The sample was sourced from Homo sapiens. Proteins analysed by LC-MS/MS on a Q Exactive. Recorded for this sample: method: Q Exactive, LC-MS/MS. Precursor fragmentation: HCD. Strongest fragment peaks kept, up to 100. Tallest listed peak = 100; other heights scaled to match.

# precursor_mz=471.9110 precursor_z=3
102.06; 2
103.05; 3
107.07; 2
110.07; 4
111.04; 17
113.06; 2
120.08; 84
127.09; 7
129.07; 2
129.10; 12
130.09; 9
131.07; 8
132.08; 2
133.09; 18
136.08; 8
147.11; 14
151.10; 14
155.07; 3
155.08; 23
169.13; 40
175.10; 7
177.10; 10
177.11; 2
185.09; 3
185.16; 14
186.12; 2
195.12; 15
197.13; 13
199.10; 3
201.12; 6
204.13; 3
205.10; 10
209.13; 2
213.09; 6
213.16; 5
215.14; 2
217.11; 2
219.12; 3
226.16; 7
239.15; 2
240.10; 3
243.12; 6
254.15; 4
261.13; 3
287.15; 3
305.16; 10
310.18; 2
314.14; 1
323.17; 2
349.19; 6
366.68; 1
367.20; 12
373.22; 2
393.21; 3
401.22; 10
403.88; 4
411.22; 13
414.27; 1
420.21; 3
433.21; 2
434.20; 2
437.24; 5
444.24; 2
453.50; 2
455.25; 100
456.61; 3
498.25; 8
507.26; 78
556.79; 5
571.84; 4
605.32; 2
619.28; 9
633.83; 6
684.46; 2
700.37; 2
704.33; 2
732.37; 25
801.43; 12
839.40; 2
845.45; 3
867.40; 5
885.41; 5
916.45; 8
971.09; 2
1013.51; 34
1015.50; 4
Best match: FGPVPDTARYYK - secure
Elemental formula: C67H96N16O18; Precursor mass error: +1.6 ppm; Protein match: Aconitate hydratase, mitochondrial (ACO2, Q99798); Protein positions: 640-651
Interpreted peaks: [(120.08, "imm(F)"), (129.10, "y1-H2O"), (130.09, "y1-NH3"), (136.08, "imm(Y)"), (147.11, "y1"), (177.10, "a2"), (205.10, "b2"), (254.15, "internal GPV"), (310.18, "y2"), (314.14, "internal PDT"), (373.22, "a4"), (401.22, "b4"), (403.88, "y10³⁺"), (498.25, "y8-H2O²⁺"), (507.26, "y8²⁺"), (556.79, "y9²⁺"), (605.32, "y10²⁺"), (633.83, "y11²⁺"), (700.37, "y5"), (704.33, "internal PDTARY"), (801.43, "y6"), (916.45, "y7"), (1013.51, "y8")]